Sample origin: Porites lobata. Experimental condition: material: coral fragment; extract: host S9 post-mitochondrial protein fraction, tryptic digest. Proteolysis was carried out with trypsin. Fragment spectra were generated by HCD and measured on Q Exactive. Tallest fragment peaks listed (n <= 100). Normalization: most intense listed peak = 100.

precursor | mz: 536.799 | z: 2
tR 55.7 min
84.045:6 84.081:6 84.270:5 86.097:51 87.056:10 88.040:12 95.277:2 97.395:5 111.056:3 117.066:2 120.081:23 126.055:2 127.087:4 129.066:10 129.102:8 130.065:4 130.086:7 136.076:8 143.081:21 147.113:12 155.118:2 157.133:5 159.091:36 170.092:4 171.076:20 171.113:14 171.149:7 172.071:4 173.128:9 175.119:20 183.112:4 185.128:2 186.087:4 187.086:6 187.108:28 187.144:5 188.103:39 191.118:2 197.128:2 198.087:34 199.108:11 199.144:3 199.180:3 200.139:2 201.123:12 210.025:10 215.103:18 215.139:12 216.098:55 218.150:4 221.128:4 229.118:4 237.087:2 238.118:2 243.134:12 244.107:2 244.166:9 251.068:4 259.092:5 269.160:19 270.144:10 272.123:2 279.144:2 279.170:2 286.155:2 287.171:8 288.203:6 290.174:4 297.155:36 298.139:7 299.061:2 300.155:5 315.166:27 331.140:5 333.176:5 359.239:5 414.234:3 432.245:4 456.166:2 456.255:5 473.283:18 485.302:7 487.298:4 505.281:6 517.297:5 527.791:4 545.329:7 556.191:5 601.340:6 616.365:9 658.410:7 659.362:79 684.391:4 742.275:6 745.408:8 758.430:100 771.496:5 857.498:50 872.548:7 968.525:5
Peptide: NTVVWNALR
Estimated confidence: 99%
Alternative assignments: -
Mods: none
Formula: C48H77N15O13
Calculated mass: 1071.5825 Da
Share of listed intensity explained: 57%
Cleavages seen: 7 of 8
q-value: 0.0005
Observed mass: 1071.583 Da
Peak identities:
ion	m/z
L/I immonium	86.097
a1	87.056
internal AL-CO	157.133
W immonium	159.091
internal VV-CO	171.149
internal TV-CO	173.128
y1	175.119
internal TV-H2O	183.112
internal AL	185.128
internal NA	186.087
a2	188.103
b2-H2O	198.087
internal VV	199.144
internal TV	201.123
b2	216.098
internal VW	286.155
a3	287.171
y2	288.203
b3-H2O	297.155
b3-NH3	298.139
b3	315.166
y3	359.239
b4	414.234
y4-NH3	456.255
y4	473.283
p-H2O++	527.791
y5	659.362
y6	758.430
y7	857.498